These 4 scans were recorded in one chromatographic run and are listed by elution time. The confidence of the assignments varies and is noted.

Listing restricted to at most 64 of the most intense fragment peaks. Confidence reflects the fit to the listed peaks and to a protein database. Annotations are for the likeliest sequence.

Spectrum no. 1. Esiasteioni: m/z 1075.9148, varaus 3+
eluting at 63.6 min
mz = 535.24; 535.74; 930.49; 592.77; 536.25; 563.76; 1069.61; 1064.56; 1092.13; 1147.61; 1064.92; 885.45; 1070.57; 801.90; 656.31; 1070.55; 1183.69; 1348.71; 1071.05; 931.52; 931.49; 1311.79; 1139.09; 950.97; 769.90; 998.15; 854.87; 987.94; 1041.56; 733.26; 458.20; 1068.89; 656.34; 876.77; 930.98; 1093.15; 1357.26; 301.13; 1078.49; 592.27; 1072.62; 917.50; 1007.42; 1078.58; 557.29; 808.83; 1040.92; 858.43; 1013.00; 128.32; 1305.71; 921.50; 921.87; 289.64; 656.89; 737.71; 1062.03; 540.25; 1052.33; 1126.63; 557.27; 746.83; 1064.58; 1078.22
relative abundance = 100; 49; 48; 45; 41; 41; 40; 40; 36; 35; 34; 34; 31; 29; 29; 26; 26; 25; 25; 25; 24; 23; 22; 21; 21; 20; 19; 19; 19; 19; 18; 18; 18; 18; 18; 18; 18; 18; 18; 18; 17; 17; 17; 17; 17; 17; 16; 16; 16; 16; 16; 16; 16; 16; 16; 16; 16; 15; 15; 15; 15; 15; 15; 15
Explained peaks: nothing assigned
Putative IDs: no reliable match

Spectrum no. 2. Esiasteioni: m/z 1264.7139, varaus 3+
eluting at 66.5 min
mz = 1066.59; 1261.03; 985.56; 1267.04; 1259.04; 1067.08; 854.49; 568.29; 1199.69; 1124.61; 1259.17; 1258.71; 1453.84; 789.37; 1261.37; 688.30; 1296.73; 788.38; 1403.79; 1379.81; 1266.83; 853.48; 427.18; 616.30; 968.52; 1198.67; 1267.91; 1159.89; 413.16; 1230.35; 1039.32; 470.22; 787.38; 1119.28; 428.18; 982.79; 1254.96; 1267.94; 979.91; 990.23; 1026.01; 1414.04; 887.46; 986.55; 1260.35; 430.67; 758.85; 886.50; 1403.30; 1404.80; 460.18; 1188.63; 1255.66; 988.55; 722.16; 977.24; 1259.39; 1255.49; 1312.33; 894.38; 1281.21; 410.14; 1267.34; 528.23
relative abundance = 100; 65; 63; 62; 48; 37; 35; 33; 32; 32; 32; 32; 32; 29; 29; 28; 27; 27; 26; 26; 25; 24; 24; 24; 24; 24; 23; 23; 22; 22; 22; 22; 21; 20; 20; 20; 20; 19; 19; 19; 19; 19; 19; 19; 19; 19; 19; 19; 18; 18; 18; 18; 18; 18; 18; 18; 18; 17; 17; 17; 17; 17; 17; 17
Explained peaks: nothing assigned
Putative IDs: unknown

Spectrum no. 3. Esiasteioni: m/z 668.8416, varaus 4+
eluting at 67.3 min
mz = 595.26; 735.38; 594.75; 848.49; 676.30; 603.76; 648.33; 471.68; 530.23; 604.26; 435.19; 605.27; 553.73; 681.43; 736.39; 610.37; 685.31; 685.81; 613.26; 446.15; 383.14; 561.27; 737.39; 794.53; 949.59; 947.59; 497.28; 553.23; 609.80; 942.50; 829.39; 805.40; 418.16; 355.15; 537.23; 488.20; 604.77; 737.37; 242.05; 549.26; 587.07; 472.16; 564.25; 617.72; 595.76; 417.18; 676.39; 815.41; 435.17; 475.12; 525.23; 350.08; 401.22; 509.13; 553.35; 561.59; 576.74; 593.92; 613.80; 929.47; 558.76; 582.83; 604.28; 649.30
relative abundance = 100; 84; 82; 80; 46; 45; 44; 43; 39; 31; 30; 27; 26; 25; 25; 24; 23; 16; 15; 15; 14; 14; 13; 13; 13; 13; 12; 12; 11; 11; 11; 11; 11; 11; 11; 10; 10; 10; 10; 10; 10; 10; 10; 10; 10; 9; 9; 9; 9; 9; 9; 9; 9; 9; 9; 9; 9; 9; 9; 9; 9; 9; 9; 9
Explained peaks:
y3-H2O 417.18
y3-NH3 418.16
y3 435.19
b7^2 471.68
y4 549.26
b8^2 553.23
b4-H2O 595.26
b9^2 603.76
b4 613.26
y5 648.33
y5 isotope 649.30
b10^2 685.31
y6 735.38
y6 isotope 736.39
b6 829.39
y7 848.49
y8-H2O 929.47
b7 942.50
y8 947.59
Putative IDs: {"[+57.0215]-RFDHSEIYTYIGSVVISVNPYR": 0.75}

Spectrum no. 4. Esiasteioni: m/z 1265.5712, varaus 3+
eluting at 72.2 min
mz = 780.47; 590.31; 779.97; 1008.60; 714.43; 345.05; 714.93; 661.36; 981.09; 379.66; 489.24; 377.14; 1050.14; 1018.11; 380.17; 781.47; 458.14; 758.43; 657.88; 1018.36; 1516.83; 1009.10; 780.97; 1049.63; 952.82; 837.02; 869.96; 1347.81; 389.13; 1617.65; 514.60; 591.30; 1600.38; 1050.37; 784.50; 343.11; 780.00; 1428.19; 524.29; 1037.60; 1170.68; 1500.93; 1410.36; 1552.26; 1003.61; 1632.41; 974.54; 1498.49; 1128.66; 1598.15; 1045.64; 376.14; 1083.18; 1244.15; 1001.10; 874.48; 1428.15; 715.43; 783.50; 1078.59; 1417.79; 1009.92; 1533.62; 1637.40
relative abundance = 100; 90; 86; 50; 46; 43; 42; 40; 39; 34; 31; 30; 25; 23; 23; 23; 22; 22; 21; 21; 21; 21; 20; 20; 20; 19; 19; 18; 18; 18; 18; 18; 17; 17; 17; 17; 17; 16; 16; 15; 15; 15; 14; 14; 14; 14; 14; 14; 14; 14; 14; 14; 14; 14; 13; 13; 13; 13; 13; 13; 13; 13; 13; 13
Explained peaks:
b3 345.05
b17^3 657.88
y9 1037.60
b18^2 1050.37
y19^2 1083.18
b20^2 1128.66
y26^2 1533.62
Putative IDs: {"NDDGKKALVLDC[+57.0215]HYPEDEVGQEDEAESDIFSIR with an M+1 precursor": 0.40, "NDDGKKALVLDC[+57.0215]HYPEDEVGQ[+0.9840]EDEAESDIFSIR": 0.15, "N[+0.9840]DDGKKALVLDC[+57.0215]HYPEDEVGQEDEAESDIFSIR": 0.10}

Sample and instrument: Sample species: Homo sapiens. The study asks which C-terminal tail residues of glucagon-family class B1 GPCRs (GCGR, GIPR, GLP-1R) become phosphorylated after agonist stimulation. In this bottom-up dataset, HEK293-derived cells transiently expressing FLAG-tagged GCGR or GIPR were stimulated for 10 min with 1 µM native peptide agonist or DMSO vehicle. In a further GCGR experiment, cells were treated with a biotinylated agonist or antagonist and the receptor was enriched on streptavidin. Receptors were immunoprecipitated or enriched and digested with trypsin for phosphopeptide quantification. FreeStyle 293-F lysates; anti-FLAG (or streptavidin) enrichment on AssayMap Bravo; reduction, alkylation, trypsin/Lys-C digest; nanoElute C18 80 min gradient on timsTOF Pro, DDA-PASEF and DIA-PASEF; Mascot search and Skyline quantification. The sample: strain: FreeStyle 293-F; material: cells; treatment: GIP (1-42); dose: 1 µM; time: 10 min. Digest: trypsin. Fragment masses are of low resolution, good to about 0.5 m/z.